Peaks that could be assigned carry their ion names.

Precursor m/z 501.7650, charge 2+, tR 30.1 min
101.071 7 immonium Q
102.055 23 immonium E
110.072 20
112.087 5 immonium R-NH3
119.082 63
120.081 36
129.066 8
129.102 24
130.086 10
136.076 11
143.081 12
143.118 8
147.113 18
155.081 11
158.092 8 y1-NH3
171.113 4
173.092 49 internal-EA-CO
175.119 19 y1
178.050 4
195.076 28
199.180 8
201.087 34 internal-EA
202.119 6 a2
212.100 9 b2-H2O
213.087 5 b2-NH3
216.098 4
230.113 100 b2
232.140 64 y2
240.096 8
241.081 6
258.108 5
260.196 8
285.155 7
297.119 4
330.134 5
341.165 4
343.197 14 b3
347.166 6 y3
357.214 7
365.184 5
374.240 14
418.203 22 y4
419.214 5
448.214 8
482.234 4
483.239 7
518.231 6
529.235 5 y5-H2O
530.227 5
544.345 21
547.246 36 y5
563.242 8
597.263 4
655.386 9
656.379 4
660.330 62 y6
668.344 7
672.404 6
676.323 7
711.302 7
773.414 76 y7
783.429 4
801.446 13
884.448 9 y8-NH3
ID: TQIIEADGR
Reliability: secure, 99%
Other candidates: none close
Calculated mass: 1001.5142 Da | Precursor mass error: +1.3 ppm | Explained intensity: 54% | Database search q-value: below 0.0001 | Observed mass: 1001.515 Da | Order not shown by the fragments: T1-Q2

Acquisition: Source organism: Drosophila melanogaster. The peptides result from digestion with trypsin. MS2 spectra: HCD, acquired on Q Exactive.